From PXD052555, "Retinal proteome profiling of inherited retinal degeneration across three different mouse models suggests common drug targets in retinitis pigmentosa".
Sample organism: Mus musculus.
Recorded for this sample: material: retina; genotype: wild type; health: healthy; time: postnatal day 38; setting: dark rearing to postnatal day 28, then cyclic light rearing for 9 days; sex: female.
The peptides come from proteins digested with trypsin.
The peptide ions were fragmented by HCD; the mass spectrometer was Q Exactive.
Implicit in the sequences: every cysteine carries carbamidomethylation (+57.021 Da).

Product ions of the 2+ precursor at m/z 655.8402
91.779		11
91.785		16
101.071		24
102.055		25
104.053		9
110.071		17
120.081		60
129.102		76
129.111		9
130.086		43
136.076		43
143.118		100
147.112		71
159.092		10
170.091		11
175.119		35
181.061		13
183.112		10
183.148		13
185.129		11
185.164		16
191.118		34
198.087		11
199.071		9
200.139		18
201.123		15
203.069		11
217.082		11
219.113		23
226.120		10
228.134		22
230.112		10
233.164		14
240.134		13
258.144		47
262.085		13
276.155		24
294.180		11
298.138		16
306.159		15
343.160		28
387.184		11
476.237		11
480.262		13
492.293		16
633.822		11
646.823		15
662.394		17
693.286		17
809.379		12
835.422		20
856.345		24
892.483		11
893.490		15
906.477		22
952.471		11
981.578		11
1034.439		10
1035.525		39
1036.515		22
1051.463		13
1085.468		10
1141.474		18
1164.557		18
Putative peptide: AFAERFLAEEK
Confidence in the match: firm, 99%
Chemical formula: C60H91N15O18
Monoisotopic mass: 1309.6667 Da
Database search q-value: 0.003
Protein match: Retinol dehydrogenase 12 (Rdh12, Q8BYK4)
Protein positions: 107-117
Taxon: Mus musculus
Observed mass: 1309.666 Da
Residues the ladder does not order: A1-F2, A3-E4, R5-L7
Fragment ions: {"imm. E": 102.055, "imm. F": 120.081, "y1-18": 129.102, "y1-17": 130.086, "y1": 147.112, "a2": 191.118, "b2": 219.113, "y2-18": 258.144, "y2": 276.155, "y3-18": 387.184, "y4": 476.237, "prec-18^2": 646.823, "y7": 892.483, "b8": 906.477, "b9": 1035.525, "b10": 1164.557}